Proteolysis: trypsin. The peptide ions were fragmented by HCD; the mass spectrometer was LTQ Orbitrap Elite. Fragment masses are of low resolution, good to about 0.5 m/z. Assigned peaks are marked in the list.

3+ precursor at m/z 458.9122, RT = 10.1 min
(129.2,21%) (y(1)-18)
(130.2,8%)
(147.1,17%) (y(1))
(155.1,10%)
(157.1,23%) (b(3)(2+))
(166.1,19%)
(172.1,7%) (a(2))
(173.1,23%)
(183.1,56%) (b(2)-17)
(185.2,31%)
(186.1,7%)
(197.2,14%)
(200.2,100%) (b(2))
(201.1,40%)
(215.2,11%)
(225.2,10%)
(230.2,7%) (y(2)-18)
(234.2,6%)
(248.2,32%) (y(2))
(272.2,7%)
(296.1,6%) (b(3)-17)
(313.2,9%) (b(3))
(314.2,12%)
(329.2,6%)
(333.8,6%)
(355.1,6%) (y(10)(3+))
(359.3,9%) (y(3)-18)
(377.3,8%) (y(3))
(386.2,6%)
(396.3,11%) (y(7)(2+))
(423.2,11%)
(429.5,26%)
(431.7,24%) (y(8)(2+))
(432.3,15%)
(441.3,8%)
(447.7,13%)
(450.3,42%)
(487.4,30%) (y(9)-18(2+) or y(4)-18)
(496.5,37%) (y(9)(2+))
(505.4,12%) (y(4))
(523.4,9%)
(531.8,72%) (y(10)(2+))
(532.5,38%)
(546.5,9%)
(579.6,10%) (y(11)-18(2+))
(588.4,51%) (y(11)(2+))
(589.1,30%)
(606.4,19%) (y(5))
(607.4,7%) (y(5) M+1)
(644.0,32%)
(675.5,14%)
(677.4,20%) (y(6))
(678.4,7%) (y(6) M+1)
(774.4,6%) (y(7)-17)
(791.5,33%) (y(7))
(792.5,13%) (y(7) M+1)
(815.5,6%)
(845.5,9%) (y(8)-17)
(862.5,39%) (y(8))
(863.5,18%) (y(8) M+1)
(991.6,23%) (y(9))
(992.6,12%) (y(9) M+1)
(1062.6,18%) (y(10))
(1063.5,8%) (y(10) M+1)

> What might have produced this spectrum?
AQIAEANATKETK - 0.99

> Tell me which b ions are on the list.
b2 and b3.

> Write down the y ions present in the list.
y1, y2, y3, y4, y5, y6, y7, y8, y9, y10 and y11.

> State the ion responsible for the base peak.
m/z 200.2 is labelled b(2), which refers to the first 2 residues (AQ), charge 1+.